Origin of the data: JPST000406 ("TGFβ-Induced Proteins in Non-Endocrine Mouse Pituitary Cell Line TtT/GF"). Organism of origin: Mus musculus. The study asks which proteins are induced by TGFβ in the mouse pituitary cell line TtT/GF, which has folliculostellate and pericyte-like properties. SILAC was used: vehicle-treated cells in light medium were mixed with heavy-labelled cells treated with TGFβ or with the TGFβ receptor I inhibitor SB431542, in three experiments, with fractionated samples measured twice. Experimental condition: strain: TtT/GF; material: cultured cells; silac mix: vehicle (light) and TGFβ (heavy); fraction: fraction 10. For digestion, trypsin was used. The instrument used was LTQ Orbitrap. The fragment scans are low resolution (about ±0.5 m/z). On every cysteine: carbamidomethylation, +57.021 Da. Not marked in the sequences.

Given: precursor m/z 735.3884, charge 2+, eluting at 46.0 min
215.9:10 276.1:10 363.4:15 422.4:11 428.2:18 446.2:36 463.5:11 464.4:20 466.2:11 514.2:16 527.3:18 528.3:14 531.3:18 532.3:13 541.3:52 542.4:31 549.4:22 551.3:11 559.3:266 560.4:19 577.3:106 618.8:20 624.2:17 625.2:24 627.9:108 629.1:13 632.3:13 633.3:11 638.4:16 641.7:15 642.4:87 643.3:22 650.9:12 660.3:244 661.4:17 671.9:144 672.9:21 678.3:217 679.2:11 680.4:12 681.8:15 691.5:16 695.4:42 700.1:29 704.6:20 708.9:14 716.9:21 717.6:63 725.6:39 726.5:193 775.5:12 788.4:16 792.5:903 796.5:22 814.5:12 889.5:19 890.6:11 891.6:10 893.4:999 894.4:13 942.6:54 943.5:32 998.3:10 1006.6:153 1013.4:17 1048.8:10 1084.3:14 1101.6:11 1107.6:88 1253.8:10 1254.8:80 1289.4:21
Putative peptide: SQFTITPGSEQIR(+6.02)
Assignment confidence: 0.99
Monoisotopic mass: 1468.7617 Da
Share of listed intensity explained: 75%
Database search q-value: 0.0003
Protein match: Aconitate hydratase, mitochondrial (Aco2, Q99KI0)
Protein's organism: Mus musculus
Measured neutral mass: 1468.762 Da
Stretches of unproven order: S1-Q2, G8-R13
Matched peaks:
893.4: y8
792.5: y7
559.3: b5-H2O
660.3: b6-H2O
678.3: b6
726.5: precursor-H2O 2+
1006.6: y9
627.9: y11 2+
577.3: b5
1107.6: y10
1254.8: y11
695.4: y6
446.2: b4-H2O
549.4: a5
560.4: b5-H2O isotope
661.4: b6-H2O isotope
894.4: y8 isotope
679.2: b6 isotope